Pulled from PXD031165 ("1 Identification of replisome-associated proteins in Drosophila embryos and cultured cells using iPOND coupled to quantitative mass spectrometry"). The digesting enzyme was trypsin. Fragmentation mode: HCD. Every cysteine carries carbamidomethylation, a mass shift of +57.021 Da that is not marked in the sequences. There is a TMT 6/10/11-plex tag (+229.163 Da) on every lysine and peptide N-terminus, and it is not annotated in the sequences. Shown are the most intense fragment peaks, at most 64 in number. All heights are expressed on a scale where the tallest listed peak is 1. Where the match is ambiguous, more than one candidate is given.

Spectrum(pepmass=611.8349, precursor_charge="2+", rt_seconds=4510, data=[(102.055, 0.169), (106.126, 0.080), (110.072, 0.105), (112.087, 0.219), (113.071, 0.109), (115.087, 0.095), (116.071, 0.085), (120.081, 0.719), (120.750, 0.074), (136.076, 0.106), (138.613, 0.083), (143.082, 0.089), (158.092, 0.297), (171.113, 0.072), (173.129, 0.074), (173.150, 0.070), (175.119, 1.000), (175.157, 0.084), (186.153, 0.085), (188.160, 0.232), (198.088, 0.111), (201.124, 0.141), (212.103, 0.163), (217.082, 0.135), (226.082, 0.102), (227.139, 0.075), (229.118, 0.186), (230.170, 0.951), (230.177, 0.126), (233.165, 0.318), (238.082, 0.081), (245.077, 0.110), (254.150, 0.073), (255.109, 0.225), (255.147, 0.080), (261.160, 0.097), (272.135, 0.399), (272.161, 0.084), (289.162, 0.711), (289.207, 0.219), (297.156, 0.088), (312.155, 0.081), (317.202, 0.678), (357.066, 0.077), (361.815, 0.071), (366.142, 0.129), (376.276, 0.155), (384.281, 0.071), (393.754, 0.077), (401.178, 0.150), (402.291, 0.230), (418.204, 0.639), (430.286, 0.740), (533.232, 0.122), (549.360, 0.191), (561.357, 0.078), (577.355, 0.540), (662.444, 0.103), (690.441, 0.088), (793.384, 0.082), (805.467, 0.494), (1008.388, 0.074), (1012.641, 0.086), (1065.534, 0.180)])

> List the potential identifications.
SLFLDENR
Estimated probability: 99%

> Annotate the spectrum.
[(102.055, "Imm-E"), (112.087, "Imm-R-NH3"), (120.081, "Imm-F"), (158.092, "y_1-NH3"), (175.119, "y_1"), (201.124, "int(LD-CO)"), (217.082, "int(DE-CO)"), (229.118, "int(LD)"), (230.170, "whole tag"), (233.165, "int(LF-CO)"), (245.077, "int(DE)"), (261.160, "int(LF)"), (272.135, "y_2-NH3"), (289.162, "y_2"), (289.207, "a_1"), (317.202, "b_1"), (401.178, "y_3-NH3"), (402.291, "a_2"), (418.204, "y_3"), (430.286, "b_2"), (533.232, "y_4"), (549.360, "a_3"), (577.355, "b_3"), (662.444, "a_4"), (690.441, "b_4"), (793.384, "y_6"), (805.467, "b_5")]